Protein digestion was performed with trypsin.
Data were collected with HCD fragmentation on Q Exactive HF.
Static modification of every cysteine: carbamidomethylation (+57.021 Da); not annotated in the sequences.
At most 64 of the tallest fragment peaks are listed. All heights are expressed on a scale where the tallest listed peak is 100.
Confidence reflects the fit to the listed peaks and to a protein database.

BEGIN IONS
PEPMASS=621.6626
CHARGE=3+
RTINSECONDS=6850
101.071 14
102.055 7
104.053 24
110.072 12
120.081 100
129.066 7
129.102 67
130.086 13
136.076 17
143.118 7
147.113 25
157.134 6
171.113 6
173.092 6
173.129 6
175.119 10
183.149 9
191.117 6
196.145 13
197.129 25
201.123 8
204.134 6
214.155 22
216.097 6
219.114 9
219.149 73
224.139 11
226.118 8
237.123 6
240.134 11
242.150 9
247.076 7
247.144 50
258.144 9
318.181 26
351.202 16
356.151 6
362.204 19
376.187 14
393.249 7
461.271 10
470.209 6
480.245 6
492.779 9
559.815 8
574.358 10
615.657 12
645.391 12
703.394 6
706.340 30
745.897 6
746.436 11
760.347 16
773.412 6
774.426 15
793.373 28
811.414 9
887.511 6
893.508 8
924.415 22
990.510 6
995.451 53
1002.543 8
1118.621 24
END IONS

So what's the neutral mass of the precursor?
Evaluating 3 × (m/z − 1.00728) gives 1861.966 Da.

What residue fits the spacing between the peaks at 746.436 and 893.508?
The spacing of 147.072 matches phenylalanine (F), whose residue mass is 147.068.

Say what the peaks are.
147.113 y1
362.204 y3
461.271 y4
574.358 y5
645.391 y6
746.436 y7
893.508 y8
1118.621 y10
559.815 y10++
745.897 y13++
811.414 y14++
242.150 b2
129.102 y1-H2O
130.086 y1-NH3
258.144 y2-NH3
173.092 y3-NH3++
224.139 b2-H2O
470.209 b4-H2O
101.071 a1
214.155 a2
615.657 precursor-H2O+++
102.055 imm E
104.053 imm M
120.081 imm F

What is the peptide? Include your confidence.
1. QLMDEKPQFTALVSQK - 0.99
Looks chimeric with: VFAMSPEEFGK (2+, m/z 621.30): y2 204.134, b2 247.144, b3 318.181, y3 351.202, y4 480.245, y6 706.340, y7 793.373, y8 924.415, y9 995.451